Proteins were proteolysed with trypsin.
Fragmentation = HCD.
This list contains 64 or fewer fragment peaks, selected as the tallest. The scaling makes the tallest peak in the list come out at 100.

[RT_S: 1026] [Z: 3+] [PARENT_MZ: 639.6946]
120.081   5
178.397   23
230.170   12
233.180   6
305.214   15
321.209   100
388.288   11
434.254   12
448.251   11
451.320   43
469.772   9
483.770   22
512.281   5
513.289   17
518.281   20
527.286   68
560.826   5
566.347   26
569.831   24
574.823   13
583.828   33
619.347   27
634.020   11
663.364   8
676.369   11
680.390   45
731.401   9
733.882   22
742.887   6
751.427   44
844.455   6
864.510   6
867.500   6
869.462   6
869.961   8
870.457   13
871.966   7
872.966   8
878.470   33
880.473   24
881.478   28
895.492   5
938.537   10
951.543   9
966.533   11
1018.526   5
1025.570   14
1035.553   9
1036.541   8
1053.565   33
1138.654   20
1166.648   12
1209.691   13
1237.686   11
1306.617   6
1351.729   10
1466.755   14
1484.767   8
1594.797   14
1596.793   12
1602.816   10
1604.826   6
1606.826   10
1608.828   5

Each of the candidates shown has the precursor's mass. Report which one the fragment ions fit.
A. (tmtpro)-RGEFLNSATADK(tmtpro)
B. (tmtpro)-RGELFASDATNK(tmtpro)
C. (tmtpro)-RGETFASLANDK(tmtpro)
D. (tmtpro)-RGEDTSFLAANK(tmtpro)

Candidate C: (tmtpro)-RGETFASLANDK(tmtpro).

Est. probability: 99%
Ions assigned: 527.29 b7^2; 680.39 y3; 751.43 y4; 451.32 y1; 583.83 b8^2; 1053.57 b7; 878.47 b5-17; 619.35 b9^2; 566.35 y2; 483.77 b6^2; 733.88 b11^2; 1138.65 a8; 518.28 b7-18^2; 305.21 tag ion; 1466.76 b11; 1025.57 a7; 1209.69 a9; 574.82 b8-18^2; 1166.65 b8; 966.53 b6; 448.25 b5^2; 634.02 precursor-17^3; 1237.69 b9; 676.37 b10^2; 1351.73 b10; 938.54 a6; 731.40 b4-17; 1035.55 b7-18; 951.54 y6; 1036.54 b7-17; 663.36 y3-17; 864.51 y5; 867.50 a5; 120.08 F immonium; 895.49 b5